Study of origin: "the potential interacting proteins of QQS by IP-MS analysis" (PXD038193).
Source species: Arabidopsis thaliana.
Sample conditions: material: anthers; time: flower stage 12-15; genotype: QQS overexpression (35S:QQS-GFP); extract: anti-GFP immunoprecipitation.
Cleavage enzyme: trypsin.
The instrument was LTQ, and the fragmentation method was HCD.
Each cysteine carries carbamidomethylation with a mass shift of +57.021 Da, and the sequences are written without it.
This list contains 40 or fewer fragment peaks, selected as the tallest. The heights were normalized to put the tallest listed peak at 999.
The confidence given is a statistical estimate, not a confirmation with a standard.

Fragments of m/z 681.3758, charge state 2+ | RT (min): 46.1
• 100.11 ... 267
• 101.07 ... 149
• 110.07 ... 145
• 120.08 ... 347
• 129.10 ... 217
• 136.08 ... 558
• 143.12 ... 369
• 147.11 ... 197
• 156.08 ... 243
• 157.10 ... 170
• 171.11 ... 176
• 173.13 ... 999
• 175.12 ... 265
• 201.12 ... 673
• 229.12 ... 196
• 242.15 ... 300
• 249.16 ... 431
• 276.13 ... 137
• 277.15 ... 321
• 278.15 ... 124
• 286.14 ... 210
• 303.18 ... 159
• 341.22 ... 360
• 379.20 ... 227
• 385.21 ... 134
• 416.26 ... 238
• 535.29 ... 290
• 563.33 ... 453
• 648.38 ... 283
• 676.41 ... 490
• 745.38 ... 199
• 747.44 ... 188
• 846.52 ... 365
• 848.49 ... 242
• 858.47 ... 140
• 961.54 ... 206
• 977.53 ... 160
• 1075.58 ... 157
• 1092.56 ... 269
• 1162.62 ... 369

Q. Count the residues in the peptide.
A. Length: 13 residues.

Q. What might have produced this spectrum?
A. VGLDETVLGVTMK
Conf.: 0.90

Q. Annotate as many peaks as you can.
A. y1 +K at 147.11, y2 +M at 278.15, y3 +T at 379.20, y5 +GV at 535.29, y6 +L at 648.38, y7 +V at 747.44, y8 +T at 848.49, y9 +E at 977.53, y10 +D at 1092.56, b2 +VG at 157.10, b4 +LD at 385.21, a2 at 129.10, int. GLD at 286.14

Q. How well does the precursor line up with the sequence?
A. The m/z should be 681.3709 in theory, so the error is +7.2 ppm.

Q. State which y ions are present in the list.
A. y1, y2, y3, y5, y6, y7, y8, y9 and y10.